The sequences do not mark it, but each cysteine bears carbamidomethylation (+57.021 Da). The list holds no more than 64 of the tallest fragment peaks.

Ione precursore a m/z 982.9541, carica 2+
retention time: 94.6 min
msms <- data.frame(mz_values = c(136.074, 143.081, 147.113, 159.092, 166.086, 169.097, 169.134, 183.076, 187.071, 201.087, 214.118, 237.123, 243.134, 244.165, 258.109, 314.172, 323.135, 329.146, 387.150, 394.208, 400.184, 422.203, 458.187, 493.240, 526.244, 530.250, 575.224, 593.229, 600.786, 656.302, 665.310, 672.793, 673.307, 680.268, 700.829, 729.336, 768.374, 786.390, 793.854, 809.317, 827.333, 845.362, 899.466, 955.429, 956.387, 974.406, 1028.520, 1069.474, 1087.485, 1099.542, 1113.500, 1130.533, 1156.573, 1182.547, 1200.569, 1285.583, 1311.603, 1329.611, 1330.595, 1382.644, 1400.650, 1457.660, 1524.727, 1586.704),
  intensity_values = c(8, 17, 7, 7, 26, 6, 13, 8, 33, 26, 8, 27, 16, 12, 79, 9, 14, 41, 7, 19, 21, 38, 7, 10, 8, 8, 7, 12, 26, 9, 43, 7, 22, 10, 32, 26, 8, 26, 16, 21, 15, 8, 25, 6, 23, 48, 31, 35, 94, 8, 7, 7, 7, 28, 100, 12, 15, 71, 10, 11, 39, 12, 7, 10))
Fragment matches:
143.081: internal-AA
166.086: y1
183.076: internal-EA-H2O
187.071: b2
201.087: internal-EA
214.118: internal-AAA
237.123: y2
243.134: internal-LE
258.109: internal-EAG
314.172: internal-LEA
329.146: internal-AGEA
387.150: internal-EAGE
526.244: internal-PGHSF
575.224: b6-H2O
593.229: b6
600.786: b11++
656.302: b12-H2O++
665.310: b12++
673.307: internal-PGHSFF
680.268: b7
700.829: b13++
729.336: b14++
793.854: b15++
809.317: b8-H2O
827.333: b8
956.387: b9-H2O
974.406: b9
1069.474: b10-H2O
1087.485: b10
1182.547: b11-H2O
1200.569: b11
1311.603: b12-H2O
1329.611: b12
1382.644: b13-H2O
1400.650: b13
1457.660: b14
1586.704: b15
Sequences that fit:
  EGDPGHSFFLLEAGEAAAF	0.99
Mods: none; Monoisotopic mass: 1963.8952 Da; Explained intensity: 75%; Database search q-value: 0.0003; Neutral mass: 1963.894 Da; Order taken from the database: E1-G2, D3-H6

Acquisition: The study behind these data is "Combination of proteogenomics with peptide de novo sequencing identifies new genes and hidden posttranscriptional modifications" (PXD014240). In terms of species, the sample is from Sordaria macrospora. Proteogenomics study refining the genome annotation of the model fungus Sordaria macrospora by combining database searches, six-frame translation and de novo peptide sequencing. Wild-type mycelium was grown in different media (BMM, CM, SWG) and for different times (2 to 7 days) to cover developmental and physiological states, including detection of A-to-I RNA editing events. Recorded for this sample: strain: R19027 (wild type); genotype: wild type; genome: PRJNA391581; material: mycelium; time: 7 days; medium: BMM liquid medium; method: trypsin digestion, pH 8. For digestion, trypsin was used.